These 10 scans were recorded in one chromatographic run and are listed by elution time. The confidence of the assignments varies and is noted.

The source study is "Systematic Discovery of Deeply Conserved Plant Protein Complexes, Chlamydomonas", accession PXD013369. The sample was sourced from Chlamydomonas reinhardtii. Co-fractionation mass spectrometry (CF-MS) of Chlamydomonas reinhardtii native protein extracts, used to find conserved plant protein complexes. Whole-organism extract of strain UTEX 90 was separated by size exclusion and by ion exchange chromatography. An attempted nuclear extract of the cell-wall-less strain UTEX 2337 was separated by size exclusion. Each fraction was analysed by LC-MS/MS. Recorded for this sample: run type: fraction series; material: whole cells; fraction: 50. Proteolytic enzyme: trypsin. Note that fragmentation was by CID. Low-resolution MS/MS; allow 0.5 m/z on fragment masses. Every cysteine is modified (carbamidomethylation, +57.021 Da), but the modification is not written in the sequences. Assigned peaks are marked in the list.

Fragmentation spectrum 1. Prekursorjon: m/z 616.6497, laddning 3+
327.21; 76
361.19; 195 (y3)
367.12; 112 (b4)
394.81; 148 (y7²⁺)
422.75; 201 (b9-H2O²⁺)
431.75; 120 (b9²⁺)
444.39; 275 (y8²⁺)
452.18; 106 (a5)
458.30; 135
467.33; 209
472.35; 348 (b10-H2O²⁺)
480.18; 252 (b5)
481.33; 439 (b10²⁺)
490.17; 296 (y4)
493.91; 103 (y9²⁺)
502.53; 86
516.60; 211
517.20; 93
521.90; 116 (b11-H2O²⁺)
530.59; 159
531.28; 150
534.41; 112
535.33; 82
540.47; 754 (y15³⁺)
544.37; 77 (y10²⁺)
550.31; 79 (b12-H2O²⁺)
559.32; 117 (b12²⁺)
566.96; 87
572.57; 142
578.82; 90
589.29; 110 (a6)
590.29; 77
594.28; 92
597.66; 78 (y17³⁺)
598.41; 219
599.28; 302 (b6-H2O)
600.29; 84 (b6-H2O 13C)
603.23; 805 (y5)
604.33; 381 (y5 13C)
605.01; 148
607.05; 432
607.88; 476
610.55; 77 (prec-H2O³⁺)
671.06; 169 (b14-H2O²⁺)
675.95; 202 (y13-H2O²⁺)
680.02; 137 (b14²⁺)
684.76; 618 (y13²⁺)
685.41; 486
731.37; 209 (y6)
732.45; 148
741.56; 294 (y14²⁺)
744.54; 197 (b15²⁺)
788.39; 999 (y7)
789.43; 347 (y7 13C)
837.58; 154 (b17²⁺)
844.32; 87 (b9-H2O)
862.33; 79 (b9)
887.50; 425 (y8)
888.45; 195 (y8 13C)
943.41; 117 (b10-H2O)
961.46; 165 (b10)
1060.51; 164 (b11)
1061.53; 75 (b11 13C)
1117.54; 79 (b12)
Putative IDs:
1. GGDHLHSGTVVGKLEGER	secure
Source protein: Ribulose bisphosphate carboxylase large chain (rbcL, P00877)
Residues: 322-339
Species: Chlamydomonas reinhardtii

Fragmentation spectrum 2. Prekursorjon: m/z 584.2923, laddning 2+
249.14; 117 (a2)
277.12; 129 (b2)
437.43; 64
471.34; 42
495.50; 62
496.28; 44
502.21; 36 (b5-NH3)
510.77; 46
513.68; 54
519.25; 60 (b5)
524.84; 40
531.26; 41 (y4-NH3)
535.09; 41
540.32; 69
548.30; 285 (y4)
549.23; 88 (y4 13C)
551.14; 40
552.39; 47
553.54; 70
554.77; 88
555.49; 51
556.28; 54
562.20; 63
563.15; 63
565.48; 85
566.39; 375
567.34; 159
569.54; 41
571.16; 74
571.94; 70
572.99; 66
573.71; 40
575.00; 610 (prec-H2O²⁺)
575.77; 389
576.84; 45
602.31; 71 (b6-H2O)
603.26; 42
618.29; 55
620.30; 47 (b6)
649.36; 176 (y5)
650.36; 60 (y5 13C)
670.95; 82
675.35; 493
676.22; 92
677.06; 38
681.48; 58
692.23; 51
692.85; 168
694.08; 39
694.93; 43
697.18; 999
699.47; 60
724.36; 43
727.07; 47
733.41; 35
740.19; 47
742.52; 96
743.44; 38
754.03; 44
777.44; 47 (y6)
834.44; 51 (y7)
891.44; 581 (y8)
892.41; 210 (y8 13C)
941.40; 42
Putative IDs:
1. FEGGQTPLYR	secure
Source protein: Large ribosomal subunit protein uL15/eL18 domain-containing protein (CHLRE_14g612450v5, A0A2K3CXF2)
Residues: 81-90
Species: Chlamydomonas reinhardtii

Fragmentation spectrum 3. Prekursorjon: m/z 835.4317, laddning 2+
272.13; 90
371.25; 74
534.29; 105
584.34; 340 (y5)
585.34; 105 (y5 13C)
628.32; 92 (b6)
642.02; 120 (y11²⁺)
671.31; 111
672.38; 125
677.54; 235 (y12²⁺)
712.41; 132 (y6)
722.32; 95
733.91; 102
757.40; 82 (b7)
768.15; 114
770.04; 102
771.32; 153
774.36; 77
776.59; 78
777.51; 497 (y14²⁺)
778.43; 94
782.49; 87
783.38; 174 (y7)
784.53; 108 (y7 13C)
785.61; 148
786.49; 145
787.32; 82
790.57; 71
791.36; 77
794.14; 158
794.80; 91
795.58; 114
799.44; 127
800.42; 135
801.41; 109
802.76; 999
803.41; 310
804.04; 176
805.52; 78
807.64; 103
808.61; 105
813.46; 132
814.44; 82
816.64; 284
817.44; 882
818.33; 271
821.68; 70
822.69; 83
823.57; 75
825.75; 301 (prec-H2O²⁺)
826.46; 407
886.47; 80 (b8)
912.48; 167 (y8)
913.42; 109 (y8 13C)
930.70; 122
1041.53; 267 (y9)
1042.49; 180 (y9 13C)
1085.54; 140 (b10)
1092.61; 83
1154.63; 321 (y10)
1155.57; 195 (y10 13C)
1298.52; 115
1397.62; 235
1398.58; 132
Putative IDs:
1. DAEAKLEEAQPQLAR selected as M+1	secure
Source protein: Uncharacterized protein (CHLRE_17g720450v5, A0A2K3CQA7)
Residues: 127-141
Species: Chlamydomonas reinhardtii

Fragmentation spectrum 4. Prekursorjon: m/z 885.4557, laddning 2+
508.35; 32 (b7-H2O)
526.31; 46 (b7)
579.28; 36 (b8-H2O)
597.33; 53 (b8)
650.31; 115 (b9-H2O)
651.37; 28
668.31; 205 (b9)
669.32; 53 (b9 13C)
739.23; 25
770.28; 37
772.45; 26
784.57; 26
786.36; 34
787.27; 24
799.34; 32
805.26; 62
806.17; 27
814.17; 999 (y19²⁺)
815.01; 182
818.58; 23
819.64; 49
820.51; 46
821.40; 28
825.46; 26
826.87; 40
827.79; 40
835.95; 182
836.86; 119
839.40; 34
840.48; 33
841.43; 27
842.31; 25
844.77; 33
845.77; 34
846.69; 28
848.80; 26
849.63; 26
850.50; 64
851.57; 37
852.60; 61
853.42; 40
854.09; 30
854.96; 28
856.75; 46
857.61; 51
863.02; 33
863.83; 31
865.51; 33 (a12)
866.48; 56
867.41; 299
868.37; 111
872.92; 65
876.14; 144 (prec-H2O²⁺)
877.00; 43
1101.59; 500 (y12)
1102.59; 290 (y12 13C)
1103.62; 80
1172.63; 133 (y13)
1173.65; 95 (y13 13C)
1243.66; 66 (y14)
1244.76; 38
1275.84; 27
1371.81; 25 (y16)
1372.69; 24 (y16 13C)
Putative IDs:
1. AAPGTGAAAPGAGAQLSMAAK selected as M+1	probable
Source protein: Uncharacterized protein (CHLRE_08g384150v5, A0A2K3DI87)
Residues: 801-821
Species: Chlamydomonas reinhardtii

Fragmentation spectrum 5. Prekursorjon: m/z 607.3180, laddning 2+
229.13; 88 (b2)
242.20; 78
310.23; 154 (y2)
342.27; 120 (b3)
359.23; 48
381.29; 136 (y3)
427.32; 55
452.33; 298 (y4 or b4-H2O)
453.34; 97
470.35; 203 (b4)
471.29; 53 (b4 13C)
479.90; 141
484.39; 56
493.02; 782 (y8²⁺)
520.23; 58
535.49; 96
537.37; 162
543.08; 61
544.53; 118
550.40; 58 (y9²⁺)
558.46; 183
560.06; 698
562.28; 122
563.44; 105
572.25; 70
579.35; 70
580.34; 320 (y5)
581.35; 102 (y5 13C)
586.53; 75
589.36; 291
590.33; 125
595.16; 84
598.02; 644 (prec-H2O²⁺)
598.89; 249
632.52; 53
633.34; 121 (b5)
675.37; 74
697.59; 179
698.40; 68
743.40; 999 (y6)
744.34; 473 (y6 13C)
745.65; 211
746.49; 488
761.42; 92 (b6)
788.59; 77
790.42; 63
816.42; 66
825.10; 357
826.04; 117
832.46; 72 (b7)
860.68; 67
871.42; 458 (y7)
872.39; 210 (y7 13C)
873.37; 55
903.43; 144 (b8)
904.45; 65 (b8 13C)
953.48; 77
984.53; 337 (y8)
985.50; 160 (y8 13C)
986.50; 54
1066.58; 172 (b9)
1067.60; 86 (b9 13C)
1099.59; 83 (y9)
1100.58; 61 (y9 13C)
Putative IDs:
1. LDLQYQAAYK selected as M+1	secure
Source protein: Glucose-6-phosphate 1-dehydrogenase (CHLRE_08g378150v5, A0A2K3DHV5)
Residues: 505-514
Species: Chlamydomonas reinhardtii

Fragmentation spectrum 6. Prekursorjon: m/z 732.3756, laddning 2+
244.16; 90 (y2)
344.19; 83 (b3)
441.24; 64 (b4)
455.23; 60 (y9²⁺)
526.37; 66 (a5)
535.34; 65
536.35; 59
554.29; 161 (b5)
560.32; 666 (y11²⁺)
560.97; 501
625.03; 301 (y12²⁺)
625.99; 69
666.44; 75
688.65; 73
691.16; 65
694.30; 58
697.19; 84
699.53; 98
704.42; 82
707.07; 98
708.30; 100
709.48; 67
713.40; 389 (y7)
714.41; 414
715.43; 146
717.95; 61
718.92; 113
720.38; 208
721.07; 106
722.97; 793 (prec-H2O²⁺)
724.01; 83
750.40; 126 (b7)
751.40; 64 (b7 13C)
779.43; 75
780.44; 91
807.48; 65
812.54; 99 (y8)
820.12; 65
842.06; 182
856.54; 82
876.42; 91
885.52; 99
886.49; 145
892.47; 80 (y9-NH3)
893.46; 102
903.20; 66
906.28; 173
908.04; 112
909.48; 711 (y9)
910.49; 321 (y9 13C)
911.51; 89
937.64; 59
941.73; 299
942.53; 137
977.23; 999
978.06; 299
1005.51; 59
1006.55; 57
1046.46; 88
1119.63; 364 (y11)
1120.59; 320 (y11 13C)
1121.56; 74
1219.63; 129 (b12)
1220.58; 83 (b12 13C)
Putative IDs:
1. DVEPLPVPEGADPK selected as M+1	secure
Source protein: USP domain-containing protein (CHLRE_12g508250v5, A0A2K3D2Q9)
Residues: 984-997
Species: Chlamydomonas reinhardtii

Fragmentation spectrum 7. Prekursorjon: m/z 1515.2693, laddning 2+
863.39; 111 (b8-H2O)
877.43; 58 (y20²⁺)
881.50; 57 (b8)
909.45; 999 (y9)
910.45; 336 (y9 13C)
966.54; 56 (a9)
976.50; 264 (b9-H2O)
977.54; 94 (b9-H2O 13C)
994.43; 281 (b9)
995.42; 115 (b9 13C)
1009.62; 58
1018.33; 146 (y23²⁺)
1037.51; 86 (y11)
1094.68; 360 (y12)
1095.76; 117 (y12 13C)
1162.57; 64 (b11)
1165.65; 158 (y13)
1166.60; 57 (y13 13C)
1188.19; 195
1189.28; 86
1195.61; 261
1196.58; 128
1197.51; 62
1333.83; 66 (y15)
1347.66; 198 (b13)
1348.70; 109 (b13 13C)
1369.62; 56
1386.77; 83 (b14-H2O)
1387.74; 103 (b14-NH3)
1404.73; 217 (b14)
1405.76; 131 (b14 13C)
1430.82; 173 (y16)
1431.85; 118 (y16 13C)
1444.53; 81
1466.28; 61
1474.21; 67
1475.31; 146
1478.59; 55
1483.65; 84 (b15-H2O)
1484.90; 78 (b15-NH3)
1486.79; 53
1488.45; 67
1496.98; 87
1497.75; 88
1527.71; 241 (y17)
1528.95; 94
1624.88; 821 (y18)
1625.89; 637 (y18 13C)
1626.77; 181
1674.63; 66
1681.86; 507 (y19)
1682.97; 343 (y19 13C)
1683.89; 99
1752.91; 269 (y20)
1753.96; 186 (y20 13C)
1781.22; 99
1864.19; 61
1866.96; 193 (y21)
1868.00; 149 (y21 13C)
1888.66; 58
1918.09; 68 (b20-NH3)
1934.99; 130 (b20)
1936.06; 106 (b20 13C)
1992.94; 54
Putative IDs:
1. AVEYLM[Oxidation]TGIPANAGPPPPAAGGAPPAAAQAQR selected as M+1	probable
Source protein: Ubiquitin receptor RAD23 (CHLRE_08g366400v5, A0A2K3DGX6)
Residues: 187-218
Species: Chlamydomonas reinhardtii

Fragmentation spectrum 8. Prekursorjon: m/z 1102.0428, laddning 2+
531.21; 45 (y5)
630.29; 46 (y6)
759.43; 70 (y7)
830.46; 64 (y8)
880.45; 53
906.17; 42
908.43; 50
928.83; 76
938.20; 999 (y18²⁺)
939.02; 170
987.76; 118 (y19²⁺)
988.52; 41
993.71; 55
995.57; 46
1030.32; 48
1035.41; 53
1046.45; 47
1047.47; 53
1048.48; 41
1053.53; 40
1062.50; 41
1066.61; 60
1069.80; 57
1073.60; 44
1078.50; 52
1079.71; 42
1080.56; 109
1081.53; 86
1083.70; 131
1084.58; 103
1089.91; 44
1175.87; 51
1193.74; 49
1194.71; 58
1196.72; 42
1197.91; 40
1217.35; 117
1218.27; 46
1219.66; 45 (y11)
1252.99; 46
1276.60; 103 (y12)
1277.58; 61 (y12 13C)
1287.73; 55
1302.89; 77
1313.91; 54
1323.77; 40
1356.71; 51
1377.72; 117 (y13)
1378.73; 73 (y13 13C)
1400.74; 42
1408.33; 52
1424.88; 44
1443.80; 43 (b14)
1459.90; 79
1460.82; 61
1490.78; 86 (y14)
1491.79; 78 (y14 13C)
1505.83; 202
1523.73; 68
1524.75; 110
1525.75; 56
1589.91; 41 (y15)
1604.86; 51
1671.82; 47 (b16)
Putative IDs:
1. EVVPGMVLTGM[Oxidation]ELAEVDGSPR selected as M+1	secure
Source protein: Thiamine thiazole synthase, chloroplastic (THI1, A8J9T5)
Residues: 294-314
Species: Chlamydomonas reinhardtii

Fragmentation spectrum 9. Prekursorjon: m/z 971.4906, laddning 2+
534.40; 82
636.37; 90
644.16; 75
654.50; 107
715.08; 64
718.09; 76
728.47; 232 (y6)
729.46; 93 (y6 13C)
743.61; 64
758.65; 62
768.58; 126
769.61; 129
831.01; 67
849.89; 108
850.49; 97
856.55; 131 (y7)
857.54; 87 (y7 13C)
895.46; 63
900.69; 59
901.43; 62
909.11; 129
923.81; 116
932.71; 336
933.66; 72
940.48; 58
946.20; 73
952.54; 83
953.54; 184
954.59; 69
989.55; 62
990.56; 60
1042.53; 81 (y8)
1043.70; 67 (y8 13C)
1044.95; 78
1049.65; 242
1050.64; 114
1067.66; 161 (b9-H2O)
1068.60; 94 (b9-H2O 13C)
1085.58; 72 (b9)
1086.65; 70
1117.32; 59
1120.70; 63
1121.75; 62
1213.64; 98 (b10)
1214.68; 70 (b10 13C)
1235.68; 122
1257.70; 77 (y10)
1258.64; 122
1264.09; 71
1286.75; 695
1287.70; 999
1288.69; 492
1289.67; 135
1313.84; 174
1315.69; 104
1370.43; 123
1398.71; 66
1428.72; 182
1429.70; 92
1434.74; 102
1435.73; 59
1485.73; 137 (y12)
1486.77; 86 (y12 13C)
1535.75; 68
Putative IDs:
1. DLNLDLSQWQPIVEDR selected as M+1	favoured

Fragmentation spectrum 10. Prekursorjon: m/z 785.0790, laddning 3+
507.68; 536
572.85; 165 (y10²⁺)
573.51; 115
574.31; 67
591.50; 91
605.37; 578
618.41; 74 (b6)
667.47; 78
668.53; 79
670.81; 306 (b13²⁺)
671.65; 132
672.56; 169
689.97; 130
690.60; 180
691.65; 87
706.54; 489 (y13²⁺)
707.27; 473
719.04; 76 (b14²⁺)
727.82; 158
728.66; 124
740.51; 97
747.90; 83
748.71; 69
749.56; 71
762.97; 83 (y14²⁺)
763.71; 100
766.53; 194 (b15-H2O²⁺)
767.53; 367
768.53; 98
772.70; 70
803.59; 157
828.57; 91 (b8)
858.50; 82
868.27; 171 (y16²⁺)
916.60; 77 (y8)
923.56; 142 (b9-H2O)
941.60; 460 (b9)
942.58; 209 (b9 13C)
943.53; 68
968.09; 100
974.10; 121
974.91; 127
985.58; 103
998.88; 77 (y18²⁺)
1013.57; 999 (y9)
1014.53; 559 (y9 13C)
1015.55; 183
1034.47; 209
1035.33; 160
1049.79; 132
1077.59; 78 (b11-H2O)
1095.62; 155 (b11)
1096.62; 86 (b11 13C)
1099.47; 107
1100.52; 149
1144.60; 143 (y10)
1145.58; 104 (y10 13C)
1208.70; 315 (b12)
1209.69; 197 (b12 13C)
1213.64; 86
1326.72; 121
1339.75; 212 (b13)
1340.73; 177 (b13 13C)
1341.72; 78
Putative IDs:
1. SVGITCPILPGIMPIMTYGGFK selected as M+1	probable
Source protein: methylenetetrahydrofolate reductase (NADH) (CHLRE_10g433600v5, A0A2K3DA10)
Residues: 210-231
Species: Chlamydomonas reinhardtii